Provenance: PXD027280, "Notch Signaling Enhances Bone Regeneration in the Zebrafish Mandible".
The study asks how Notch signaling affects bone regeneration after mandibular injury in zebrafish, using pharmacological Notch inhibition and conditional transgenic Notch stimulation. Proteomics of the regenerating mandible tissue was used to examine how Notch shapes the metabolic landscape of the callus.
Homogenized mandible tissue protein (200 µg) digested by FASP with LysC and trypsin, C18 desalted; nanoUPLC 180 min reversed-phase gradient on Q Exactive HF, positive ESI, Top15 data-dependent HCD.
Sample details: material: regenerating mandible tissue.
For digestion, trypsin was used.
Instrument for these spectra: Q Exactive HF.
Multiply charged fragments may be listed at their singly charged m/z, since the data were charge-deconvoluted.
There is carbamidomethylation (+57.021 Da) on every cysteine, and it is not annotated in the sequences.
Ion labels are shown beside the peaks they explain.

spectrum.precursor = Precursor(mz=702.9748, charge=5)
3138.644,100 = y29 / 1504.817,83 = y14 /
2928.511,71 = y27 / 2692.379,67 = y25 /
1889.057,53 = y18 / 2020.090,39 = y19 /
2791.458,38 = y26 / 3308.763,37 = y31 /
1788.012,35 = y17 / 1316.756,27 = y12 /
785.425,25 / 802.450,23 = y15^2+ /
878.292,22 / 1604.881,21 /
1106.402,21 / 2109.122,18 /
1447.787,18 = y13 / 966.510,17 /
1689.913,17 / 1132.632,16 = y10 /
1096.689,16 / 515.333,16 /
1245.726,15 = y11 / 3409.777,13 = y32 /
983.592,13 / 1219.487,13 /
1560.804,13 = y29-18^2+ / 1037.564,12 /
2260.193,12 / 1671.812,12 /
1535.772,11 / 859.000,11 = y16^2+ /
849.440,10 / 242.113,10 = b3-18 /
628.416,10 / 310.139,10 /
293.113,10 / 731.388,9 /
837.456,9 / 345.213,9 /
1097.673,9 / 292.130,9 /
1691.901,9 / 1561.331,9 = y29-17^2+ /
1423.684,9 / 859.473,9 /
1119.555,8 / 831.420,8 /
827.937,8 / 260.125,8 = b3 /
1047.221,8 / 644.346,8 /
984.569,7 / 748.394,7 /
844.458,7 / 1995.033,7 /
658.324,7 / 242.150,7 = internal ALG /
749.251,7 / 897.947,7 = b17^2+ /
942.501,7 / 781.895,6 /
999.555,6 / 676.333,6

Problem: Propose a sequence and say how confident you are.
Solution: TTGIPIHVFGTETHMTAIVGMALGHRPIATQPR
Probability: 99%

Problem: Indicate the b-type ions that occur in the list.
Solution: b3 and b17.

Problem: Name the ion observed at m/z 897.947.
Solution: Ion: b17^2+. m/z: 897.947. Corresponds to the first 17 residues (TTGIPIHVFGTETHMTA), charge 2+.

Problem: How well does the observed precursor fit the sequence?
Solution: We calculate m/z 702.9750, so the error is -0.3 ppm.